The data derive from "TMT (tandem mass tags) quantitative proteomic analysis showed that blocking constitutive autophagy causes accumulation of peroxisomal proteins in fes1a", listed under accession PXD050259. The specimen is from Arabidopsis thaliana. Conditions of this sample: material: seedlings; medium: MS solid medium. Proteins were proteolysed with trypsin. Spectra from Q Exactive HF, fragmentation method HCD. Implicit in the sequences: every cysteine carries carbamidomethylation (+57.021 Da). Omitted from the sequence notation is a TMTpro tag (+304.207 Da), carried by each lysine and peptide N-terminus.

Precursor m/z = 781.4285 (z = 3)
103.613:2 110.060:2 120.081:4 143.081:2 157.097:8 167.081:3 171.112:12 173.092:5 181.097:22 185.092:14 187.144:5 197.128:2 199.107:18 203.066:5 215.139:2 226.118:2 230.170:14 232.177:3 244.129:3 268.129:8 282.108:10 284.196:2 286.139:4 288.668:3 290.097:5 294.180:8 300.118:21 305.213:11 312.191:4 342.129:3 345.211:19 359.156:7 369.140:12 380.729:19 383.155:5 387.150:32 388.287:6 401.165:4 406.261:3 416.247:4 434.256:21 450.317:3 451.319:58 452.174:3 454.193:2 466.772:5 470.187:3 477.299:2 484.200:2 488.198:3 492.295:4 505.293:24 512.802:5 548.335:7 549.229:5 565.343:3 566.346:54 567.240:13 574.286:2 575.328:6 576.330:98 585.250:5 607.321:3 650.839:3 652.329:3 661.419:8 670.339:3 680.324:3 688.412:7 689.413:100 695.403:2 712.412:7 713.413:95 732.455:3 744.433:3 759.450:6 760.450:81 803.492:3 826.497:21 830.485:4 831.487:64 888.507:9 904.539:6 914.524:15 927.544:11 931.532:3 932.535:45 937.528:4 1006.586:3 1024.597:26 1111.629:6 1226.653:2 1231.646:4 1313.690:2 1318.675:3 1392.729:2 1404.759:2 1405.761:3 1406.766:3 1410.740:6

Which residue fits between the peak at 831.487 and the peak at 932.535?
Peak-to-peak difference 101.048; matches threonine (T), residue mass 101.048.

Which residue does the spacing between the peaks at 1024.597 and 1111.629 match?
The residue mass of serine (S) is 87.032, which matches the gap of 87.032.

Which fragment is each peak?
ion	m/z
y1	451.319
y2	566.346
y3	713.413
y4	826.497
y5	927.544
y6	1024.597
y6²⁺	512.802
y7	1111.629
y8	1226.653
y9	1313.690
y10	1410.740
b1	434.256
b2	505.293
b3	576.330
b4	689.413
b5	760.450
b6	831.487
b7	932.535
b10	1231.646
b11	1318.675
y3-H2O	695.403
y6-H2O	1006.586
y10-H2O	1392.729
b7-H2O	914.524
a1	406.261
a2	477.299
a3	548.335
a4	661.419
a5	732.455
a6	803.492
a7	904.539
int. AA	143.081
int. PS-CO	157.097
int. PS-H2O	167.081
int. TP-CO	171.112
int. AT	173.092
int. TP-H2O	181.097
int. PS	185.092
int. TI-CO	187.144
int. TI-H2O	197.128
int. TP	199.107
int. SD	203.066
int. TI	215.139
int. AAT-H2O	226.118
int. AAT	244.129
int. TPS-H2O	268.129
int. PSD-H2O	282.108
int. TPS	286.139
int. SDS	290.097
int. PTI-H2O	294.180
int. PSD	300.118
int. PTI	312.191
int. PSDS	387.150
int. TPSD	401.165
int. PSDSP	484.200
int. PTIFD	574.286
int. PSDSPT	585.250
imm(F)	120.081
tag ion	305.213

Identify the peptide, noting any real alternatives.
1) EAALAATPSDSPTIFDK (prob. 0.99)

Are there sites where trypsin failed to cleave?
It has none.

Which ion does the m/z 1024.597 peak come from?
The m/z 1024.597 peak is y6, meaning the last 6 residues (PTIFDK), charge 1+.